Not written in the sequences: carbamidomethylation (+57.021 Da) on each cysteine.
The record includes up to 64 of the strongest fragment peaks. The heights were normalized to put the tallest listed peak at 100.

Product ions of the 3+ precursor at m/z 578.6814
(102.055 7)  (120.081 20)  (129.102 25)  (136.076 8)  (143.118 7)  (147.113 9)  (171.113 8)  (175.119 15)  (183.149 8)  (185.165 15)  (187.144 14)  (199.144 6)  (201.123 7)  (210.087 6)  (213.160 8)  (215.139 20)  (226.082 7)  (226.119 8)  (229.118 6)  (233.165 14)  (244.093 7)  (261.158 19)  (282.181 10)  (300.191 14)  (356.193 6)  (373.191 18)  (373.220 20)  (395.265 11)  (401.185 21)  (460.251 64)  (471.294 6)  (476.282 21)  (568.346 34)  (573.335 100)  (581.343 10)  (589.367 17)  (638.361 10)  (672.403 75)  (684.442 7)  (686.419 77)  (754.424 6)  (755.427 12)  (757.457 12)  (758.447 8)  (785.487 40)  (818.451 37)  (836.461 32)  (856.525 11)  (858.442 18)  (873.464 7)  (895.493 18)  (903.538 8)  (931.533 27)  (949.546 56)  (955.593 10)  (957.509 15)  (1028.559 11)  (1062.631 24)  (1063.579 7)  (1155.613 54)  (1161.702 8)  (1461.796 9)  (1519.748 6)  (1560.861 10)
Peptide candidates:
1) KNPQLGPTILVLSPTR | secure
Molecular formula: C78H136N22O22 | Theoretical neutral mass: 1733.0200 Da | Mass error: +1.4 ppm | Order not fixed by the main ion series: K1-L5, P7-T8, P14-T15
Fragment matches: 573.335 y5, 672.403 y6, 460.251 y4, 949.546 b9, 785.487 y7, 818.451 b8-H2O, 568.346 y11-H2O 2+, 836.461 b8, 931.533 b9-H2O, 1062.631 b10, 215.139 int TI, 373.220 y3, 185.165 int LV-CO, 175.119 y1, 187.144 int TI-CO, 300.191 int VLS, 282.181 int VLS-H2O, 638.361 b6, 581.343 b5, 213.160 int LV, 226.119 b2-NH3, 171.113 int LG, 1161.702 b11, 143.118 int LG-CO, 201.123 int LS, 356.193 y3-NH3

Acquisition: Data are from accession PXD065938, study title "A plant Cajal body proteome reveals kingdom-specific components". Biological source: Nicotiana benthamiana. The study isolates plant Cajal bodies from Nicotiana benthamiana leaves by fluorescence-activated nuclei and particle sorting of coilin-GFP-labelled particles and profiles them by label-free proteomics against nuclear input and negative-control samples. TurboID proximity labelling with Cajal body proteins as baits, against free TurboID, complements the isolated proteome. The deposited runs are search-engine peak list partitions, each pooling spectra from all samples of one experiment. Recorded for this sample: material: leaf nuclear fractions and isolated Cajal bodies; extract: fluorescence-activated sorted nuclei and particles, crosslink reversed; method: label-free, Orbitrap Exploris 480, top20 HCD; pooled peak list. The protease here was trypsin. Note that fragments of known charge are reported as if singly charged.